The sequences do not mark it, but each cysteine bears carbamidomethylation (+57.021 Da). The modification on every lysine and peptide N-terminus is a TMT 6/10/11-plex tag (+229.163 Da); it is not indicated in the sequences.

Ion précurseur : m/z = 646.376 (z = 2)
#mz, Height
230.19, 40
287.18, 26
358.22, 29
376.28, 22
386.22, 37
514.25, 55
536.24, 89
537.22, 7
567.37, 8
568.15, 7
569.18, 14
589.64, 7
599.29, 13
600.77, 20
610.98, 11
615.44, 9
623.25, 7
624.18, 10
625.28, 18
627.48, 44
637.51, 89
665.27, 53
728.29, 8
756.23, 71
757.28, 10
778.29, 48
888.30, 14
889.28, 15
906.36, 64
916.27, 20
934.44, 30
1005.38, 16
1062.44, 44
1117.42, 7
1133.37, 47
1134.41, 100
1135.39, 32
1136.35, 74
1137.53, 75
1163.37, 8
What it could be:
1. GVQLECK (prob. 99%)
Theoretical neutral mass: 1290.7372 Da
Share of listed intensity explained: 56%
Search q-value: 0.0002
Source protein: Mothers against decapentaplegic homolog 4 (Smad4, P97471)
Residues: 385-391
Observed mass: 1290.737 Da
Labelled peaks:
b_1: 287.18
a_2 or y_1-18: 358.22
y_1: 376.28
b_2: 386.22
b_3: 514.25
y_2: 536.24
y_2 M+1: 537.22
a_4: 599.29
b_4: 627.48
prec-18(2+): 637.51
y_3: 665.27
a_5: 728.29
b_5: 756.23
b_5 M+1: 757.28
y_4: 778.29
y_5-18 or a_6: 888.30
y_5-17: 889.28
y_5: 906.36
b_6: 916.27
y_6: 1005.38

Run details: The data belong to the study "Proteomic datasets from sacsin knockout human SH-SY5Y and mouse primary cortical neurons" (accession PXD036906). The sample comes from Mus musculus. Protease for the digest: trypsin. Fragmentation type: CID. Fragments were measured at unit resolution, so match them within 0.5 m/z.